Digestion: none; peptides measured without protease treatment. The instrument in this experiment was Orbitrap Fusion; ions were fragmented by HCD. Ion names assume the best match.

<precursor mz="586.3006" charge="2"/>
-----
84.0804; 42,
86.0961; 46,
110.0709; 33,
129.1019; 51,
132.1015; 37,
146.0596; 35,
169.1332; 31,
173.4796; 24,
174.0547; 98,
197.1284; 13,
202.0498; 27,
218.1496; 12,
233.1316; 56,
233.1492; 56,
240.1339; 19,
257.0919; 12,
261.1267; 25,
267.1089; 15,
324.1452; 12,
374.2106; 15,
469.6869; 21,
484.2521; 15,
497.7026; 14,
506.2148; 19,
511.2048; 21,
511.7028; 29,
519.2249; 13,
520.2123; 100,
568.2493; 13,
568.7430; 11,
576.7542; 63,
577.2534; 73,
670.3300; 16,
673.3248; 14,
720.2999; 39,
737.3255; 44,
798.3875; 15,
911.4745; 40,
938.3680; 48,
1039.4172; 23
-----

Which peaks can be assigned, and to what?
218.1496 -> y2, 484.2521 -> y4, 670.3300 -> y5, 798.3875 -> y6, 911.4745 -> y7, 261.1267 -> b2, 374.2106 -> b3, 197.1284 -> b2-64, 233.1316 -> a2, 84.0804 -> immonium K-17, 86.0961 -> immonium L/I, 110.0709 -> immonium H

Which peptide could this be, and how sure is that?
M(+15.99)LLQWHEKA
Confidence: very strong, 99%

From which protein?
Actin-related protein 2/3 complex subunit 5 (ARPC5, O15511), residues 124 to 132.